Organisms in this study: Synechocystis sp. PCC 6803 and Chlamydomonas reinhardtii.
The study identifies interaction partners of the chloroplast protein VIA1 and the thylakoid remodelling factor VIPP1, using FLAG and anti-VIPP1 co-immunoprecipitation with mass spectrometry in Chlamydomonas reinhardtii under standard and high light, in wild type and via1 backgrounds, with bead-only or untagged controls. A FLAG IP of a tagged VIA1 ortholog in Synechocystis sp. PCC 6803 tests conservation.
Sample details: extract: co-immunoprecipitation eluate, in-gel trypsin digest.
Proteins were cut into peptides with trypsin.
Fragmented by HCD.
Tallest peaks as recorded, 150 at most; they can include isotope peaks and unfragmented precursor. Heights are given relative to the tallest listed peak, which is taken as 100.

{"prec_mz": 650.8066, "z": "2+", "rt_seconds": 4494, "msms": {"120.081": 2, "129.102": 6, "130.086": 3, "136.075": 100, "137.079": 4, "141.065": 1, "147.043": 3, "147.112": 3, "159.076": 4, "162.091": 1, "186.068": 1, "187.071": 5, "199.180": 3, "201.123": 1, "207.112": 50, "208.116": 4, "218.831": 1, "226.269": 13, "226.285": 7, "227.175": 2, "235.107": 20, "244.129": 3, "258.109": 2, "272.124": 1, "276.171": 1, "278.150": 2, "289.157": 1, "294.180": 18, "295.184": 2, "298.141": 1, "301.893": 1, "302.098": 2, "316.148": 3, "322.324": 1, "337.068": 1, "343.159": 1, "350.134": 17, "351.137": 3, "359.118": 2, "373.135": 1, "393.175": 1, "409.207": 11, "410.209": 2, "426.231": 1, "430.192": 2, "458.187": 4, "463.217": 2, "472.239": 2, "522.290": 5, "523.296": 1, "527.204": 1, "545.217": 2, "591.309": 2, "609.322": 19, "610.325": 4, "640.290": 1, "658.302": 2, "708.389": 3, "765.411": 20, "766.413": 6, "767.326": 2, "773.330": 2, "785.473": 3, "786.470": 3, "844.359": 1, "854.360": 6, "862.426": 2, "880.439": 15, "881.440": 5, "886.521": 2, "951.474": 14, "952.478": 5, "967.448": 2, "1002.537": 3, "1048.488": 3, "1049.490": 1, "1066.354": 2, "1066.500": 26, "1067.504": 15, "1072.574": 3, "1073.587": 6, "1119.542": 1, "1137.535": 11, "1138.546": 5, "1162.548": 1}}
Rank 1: YADADGVSLDFK, secure
Theoretical neutral mass: 1299.5983 Da | Intensity explained: 82% | Cleavages seen: 11 of 11 | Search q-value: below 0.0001
Identified fragments:
imm. F: 120.081
y(1)-H2O+: 129.102
y(1)-NH3+: 130.086
imm. Y: 136.075
imm. Y M+1: 137.079
y(1)+: 147.112
int(AD-CO): 159.076
int(AD): 187.071
int(SL): 201.123
a(2)+: 207.112
a(2)+ M+1: 208.116
b(2)+: 235.107
int(GVS): 244.129
int(ADA): 258.109
int(DGV): 272.124
y(2)-H2O+: 276.171
y(2)+: 294.180
y(2)+ M+1: 295.184
int(SLD-H2O): 298.141
int(DAD): 302.098
int(SLD): 316.148
int(ADGV): 343.159
b(3)+: 350.134
b(3)+ M+1: 351.137
int(DADG): 359.118
int(ADAD): 373.135
y(3)+: 409.207
y(3)+ M+1: 410.209
int(SLDF): 463.217
y(4)+: 522.290
y(4)+ M+1: 523.296
y(5)-H2O+: 591.309
y(5)+: 609.322
y(5)+ M+1: 610.325
y(6)+: 708.389
y(7)+: 765.411
y(7)+ M+1: 766.413
y(8)-H2O+: 862.426
y(8)+: 880.439
y(8)+ M+1: 881.440
y(9)+: 951.474
y(9)+ M+1: 952.478
y(10)-H2O+: 1048.488
y(10)-H2O+ M+1: 1049.490
y(10)+: 1066.500
y(10)+ M+1: 1067.504
y(11)+: 1137.535
y(11)+ M+1: 1138.546